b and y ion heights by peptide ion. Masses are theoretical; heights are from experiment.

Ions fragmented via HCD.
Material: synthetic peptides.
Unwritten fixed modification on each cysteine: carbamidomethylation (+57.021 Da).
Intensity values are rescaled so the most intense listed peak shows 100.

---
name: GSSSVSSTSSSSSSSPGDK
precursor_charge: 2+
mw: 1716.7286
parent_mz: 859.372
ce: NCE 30
ions:
  145.061: 4  # b2
  147.113: 2  # y1
  232.093: 7  # b3
  319.125: 6  # b4
  319.161: 3  # y3
  416.214: 57  # y4
  418.193: 1  # b5
  503.246: 15  # y5
  505.225: 7  # b6
  590.278: 7  # y6
  592.257: 3  # b7
  677.310: 9  # y7
  764.342: 13  # y8
  851.374: 19  # y9
  938.406: 31  # y10
  1025.438: 4  # y11
  1126.486: 39  # y12
  1213.518: 100  # y13
  1300.550: 6  # y14
  1399.618: 11  # y15
  1486.650: 3  # y16

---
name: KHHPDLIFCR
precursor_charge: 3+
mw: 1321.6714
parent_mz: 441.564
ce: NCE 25
ions:
  175.119: 4  # y1
  202.114: 1  # b3^2+
  241.613: 7  # y3^2+
  250.640: 1  # b4^2+
  266.161: 7  # b2
  298.155: 7  # y4^2+
  308.154: 27  # b5^2+
  335.150: 12  # y2
  354.697: 2  # y5^2+
  364.696: 31  # b6^2+
  403.220: 38  # b3
  421.238: 27  # b7^2+
  460.737: 78  # y7^2+
  482.218: 100  # y3
  494.772: 3  # b8^2+
  529.266: 15  # y8^2+
  574.787: 1  # b9^2+
  595.302: 37  # y4
  597.795: 37  # y9^2+
  615.300: 4  # b5
  708.386: 28  # y5
  728.384: 10  # b6
  823.413: 10  # y6
  841.468: 2  # b7
  920.466: 14  # y7

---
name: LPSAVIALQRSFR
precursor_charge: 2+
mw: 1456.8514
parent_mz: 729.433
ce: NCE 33
ions:
  175.119: 43  # y1
  211.144: 14  # b2
  298.176: 7  # b3
  322.187: 6  # y2
  369.213: 21  # b4
  409.219: 10  # y3
  439.254: 3  # y7^2+
  468.282: 31  # b5
  495.796: 3  # y8^2+
  545.330: 3  # y9^2+
  580.849: 9  # y10^2+
  581.366: 10  # b6
  624.365: 13  # y11^2+
  652.403: 11  # b7
  672.891: 100  # y12^2+
  693.379: 7  # y5
  806.463: 6  # y6
  877.500: 15  # y7
  990.584: 18  # y8
  1049.647: 3  # b10
  1089.653: 7  # y9
  1247.722: 10  # y11
  1283.747: 16  # b12

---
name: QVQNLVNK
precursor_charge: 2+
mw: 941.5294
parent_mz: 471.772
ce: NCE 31
ions:
  147.113: 31  # y1
  228.134: 26  # b2
  261.156: 100  # y2
  356.193: 20  # b3
  358.208: 4  # y6^2+
  360.224: 45  # y3
  470.236: 3  # b4
  473.308: 27  # y4
  583.320: 2  # b5
  587.351: 49  # y5
  715.410: 51  # y6
  796.431: 2  # b7
  814.478: 8  # y7

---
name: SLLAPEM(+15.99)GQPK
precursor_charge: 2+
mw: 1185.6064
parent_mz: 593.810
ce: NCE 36
ions:
  147.113: 2  # y1
  201.123: 100  # b2
  244.166: 18  # y2
  314.207: 48  # b3
  372.224: 1  # y3
  385.245: 4  # b4
  401.692: 58  # y7^2+
  429.246: 8  # y4
  437.210: 7  # y8^2+
  576.281: 11  # y5
  705.324: 9  # y6
  802.376: 53  # y7
  873.413: 18  # y8
  986.498: 7  # y9

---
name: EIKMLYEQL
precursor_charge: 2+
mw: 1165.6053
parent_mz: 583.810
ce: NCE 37
ions:
  132.102: 64  # y1
  243.134: 100  # b2
  260.160: 21  # y2
  371.229: 13  # b3
  502.269: 22  # b4
  615.353: 17  # b5
  778.417: 10  # b6
  907.459: 15  # b7

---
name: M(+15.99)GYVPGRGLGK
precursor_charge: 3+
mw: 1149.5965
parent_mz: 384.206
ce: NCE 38
ions:
  147.113: 15  # y1
  204.134: 18  # y2
  205.064: 7  # b2
  294.185: 4  # y6^2+
  317.218: 2  # y3
  342.711: 89  # y7^2+
  368.127: 7  # b3
  374.240: 6  # y4
  392.245: 2  # y8^2+
  587.362: 34  # y6
  684.415: 100  # y7
  783.484: 7  # y8

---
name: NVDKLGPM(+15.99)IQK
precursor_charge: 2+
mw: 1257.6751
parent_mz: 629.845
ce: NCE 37
ions:
  147.113: 47  # y1
  214.119: 91  # b2
  275.171: 41  # y2
  329.146: 37  # b3
  388.255: 33  # y3
  457.241: 9  # b4
  465.776: 11  # y8^2+
  523.289: 21  # y9^2+
  535.291: 13  # y4
  570.325: 41  # b5
  627.346: 18  # b6
  632.344: 40  # y5
  689.365: 100  # y6
  802.449: 69  # y7
  871.434: 14  # b8
  930.544: 22  # y8
  984.518: 6  # b9
  1045.571: 40  # y9

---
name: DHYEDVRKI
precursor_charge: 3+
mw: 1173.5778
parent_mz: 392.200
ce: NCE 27
ions:
  132.102: 12  # y1
  253.093: 51  # b2
  258.187: 100  # y4^2+
  416.156: 9  # b3
  416.298: 9  # y3
  461.753: 16  # y7^2+
  545.199: 18  # b4
  630.393: 10  # y5
  660.226: 32  # b5

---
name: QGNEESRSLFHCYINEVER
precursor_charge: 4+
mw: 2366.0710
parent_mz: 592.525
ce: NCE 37
ions:
  175.119: 55  # y1
  186.087: 2  # b2
  304.162: 26  # y2
  403.230: 34  # y3
  532.273: 31  # y4
  603.962: 7  # y14^3+
  610.280: 9  # y9^2+
  643.300: 9  # b11^2+
  646.315: 100  # y5
  646.976: 4  # y15^3+
  759.400: 48  # y6
  905.439: 9  # y14^2+
  922.463: 36  # y7
  1082.494: 31  # y8
  1148.533: 4  # b10
  1219.552: 5  # y9

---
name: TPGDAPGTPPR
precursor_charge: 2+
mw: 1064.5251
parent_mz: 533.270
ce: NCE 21
ions:
  175.119: 2  # y1
  199.108: 17  # b2
  256.129: 4  # b3
  312.677: 7  # y6^2+
  348.195: 4  # y7^2+
  369.224: 39  # y3
  371.156: 26  # b4
  434.220: 3  # y9^2+
  442.193: 68  # b5
  470.272: 2  # y4
  482.746: 89  # y10^2+
  527.294: 8  # y5
  596.267: 2  # b7
  624.346: 100  # y6
  695.383: 24  # y7
  697.315: 20  # b8
  810.410: 5  # y8
  867.432: 27  # y9